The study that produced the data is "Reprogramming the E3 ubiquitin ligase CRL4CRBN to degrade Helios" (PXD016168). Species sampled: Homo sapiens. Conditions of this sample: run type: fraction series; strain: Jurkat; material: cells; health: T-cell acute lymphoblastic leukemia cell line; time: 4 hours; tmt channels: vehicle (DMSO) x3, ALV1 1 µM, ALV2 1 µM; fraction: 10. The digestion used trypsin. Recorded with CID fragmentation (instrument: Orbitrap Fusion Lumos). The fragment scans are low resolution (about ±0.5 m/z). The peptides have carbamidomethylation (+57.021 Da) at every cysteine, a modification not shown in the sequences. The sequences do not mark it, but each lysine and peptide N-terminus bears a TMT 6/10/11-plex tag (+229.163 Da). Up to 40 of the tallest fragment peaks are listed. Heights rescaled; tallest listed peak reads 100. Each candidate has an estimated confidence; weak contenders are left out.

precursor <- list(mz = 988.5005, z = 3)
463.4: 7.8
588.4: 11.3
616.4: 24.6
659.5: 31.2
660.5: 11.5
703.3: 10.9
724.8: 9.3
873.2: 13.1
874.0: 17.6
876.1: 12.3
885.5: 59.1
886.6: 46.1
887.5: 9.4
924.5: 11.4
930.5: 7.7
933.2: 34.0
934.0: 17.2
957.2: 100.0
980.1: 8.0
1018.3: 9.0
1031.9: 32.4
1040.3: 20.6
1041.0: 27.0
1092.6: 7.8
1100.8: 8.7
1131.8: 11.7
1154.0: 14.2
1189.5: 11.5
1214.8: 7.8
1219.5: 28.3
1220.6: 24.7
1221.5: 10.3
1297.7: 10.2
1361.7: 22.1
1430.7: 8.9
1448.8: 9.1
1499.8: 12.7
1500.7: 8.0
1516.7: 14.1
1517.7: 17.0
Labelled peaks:
  463.4 y2
  659.5 y4
  885.5 y6
  724.8 y11++
  873.2 y14++
  588.4 b3
  703.3 b4
  930.5 b6
  1219.5 b8
  1516.7 b11
  876.1 b13++
  933.2 b14++
  1040.3 b16++
  660.5 y4 13C
  1220.6 b8 13C
Proposed peptide: QDDDLNCEPLSPHNITPEPVSK (fairly confident, 90%)
Formula: C121[13C]8H205N31[15N]2O44S | Precursor mass error: +1.6 ppm | Explained intensity: 39% | Source protein: Activating transcription factor 7-interacting protein 1 (ATF7IP, Q6VMQ6) | Protein positions: 103-124 | Species: Homo sapiens | Measured neutral mass: 2962.480 Da | Stretches of unproven order: Q1-D3, L5-N6, C7-E8, P9-S11, P12-H13, I15-T16, P17-E18, P19-V20, S21-K22